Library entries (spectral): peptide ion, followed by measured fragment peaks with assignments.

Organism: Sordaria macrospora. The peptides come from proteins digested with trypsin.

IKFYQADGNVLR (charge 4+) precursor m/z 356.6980
101.069(5) imm. Q
110.072(4)
116.071(7)
120.081(11) imm. F
129.103(35)
136.076(23) imm. Y
141.102(9)
152.071(7)
158.092(7) y1-NH3
169.097(5)
173.056(3) internal DG
175.119(58) y1
187.072(5) internal AD
201.124(4)
226.120(5)
242.186(6) b2
253.093(4)
253.165(3)
271.176(7) y2-NH3
283.145(6) internal FY-CO
288.203(100) y2
292.130(5) internal YQ
311.139(4) internal FY
311.218(5)
323.135(4)
343.136(4)
387.270(16) y3
389.256(5) b3
411.239(3)
439.197(4) internal FYQ
456.260(3)
467.226(6)
500.284(5)
541.310(9) y5-NH3
550.265(4)
638.328(4)
656.337(7) y6-NH3
680.375(3) b5
753.355(5)
810.376(4)
How sure: 0.98

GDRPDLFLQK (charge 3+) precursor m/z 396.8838
84.045(4) imm. Q-NH3
84.081(9) imm. K-NH3
86.097(59) imm. L/I
101.071(9) imm. Q
120.081(78) imm. F
127.050(4)
129.102(14) y1-H2O
130.086(6) y1-NH3
131.118(7)
147.112(12) y1
191.117(5)
213.087(3) internal PD
225.123(5)
233.165(11) internal LF-CO
239.150(5)
240.133(5)
242.150(15) internal LQ
257.161(15) y2-H2O
258.144(26) y2-NH3
261.160(5) internal LF
268.164(4) y4²⁺
275.171(13) y2
304.662(3)
322.143(3)
329.156(12) b3
353.218(6)
369.187(8) internal DRP
378.195(4)
388.255(32) y3
469.253(5)
484.214(3) internal DRPD
523.226(3) b5-H2O
535.323(26) y4
541.236(100) b5
573.334(4)
626.321(24) a6
643.279(5)
654.319(38) b6
801.384(8) b7
1147.672(9)
How sure: 0.99